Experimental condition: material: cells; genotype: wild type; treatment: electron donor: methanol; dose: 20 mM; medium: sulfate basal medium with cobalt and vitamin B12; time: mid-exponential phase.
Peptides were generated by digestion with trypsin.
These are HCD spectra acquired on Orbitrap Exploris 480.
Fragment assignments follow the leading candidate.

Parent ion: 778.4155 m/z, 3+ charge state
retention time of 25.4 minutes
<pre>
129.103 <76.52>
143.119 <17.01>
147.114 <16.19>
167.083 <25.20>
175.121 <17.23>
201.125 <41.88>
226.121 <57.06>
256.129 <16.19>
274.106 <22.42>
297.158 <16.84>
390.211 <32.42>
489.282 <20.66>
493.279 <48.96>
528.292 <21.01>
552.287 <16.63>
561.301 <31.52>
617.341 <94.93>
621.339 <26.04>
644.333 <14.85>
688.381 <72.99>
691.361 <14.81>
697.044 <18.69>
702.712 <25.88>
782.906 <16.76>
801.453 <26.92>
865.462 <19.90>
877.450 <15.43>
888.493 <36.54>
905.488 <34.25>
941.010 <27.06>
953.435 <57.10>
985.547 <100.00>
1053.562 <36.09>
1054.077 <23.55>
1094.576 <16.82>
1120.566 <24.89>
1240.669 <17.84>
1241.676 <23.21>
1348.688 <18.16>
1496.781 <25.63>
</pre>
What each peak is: 175.121 y1 +R, 390.211 y4 +AGS, 489.282 y5 +V, 617.341 y7 +GA, 688.381 y8 +A, 801.453 y9 +L, 888.493 y10 +S, 985.547 y11 +P, 493.279 y11++, 1240.669 y14 +PSA, 1348.688 b15, 691.361 y16-NH3++, 201.125 a2, 226.121 PQ internal, 256.129 PSA internal, 297.158 PQA internal, 1241.676 y14 isotope
Assignment: DLPQAGGAKPSAPSAPSLAGAVAGSR
Reliability: 0.90
PTMs: none | Molecular formula: C99H165N31O34 | Calculated monoisotopic mass: 2332.2135 Da | Explained intensity: 52%